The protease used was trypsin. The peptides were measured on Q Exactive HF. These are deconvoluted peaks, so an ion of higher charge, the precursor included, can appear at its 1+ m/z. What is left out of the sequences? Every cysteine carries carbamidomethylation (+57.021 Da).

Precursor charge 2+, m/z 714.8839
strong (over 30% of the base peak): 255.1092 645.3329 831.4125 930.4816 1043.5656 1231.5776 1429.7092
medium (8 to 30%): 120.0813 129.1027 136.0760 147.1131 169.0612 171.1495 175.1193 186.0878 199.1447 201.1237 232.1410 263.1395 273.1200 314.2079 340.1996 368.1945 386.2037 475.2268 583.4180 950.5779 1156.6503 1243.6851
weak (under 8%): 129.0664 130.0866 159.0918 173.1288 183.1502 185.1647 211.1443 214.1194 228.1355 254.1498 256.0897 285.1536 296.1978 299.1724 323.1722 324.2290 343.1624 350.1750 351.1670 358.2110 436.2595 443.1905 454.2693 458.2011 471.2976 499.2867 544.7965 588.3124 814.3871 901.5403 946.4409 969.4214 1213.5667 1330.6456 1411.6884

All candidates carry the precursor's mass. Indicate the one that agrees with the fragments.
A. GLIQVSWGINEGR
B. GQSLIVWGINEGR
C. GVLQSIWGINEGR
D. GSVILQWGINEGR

Which one? B, GQSLIVWGINEGR. Matches (b and y ions) = 7 for A, 15 for B, 7 for C and 7 for D.

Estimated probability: 0.99
Peak labels:
* 930.48 = y8
* 831.41 = y7
* 645.33 = y6
* 1043.57 = y9
* 255.11 = b3-18
* 186.09 = b2
* 273.12 = b3
* 368.19 = b4-18
* 1243.69 = y11
* 201.12 = internal SL
* 232.14 = y2
* 314.21 = internal SLI
* 169.06 = b2-17
* 175.12 = y1
* 475.23 = y4
* 386.20 = b4
* 1156.65 = y10
* 323.17 = y6^2
* 159.09 = Imm-W
* 588.31 = y5
* 296.20 = internal SLI-18
* 499.29 = b5
* 173.13 = internal SL-28
* 814.39 = y7-17
* 228.14 = internal IN
* 358.21 = a4
* 458.20 = y4-17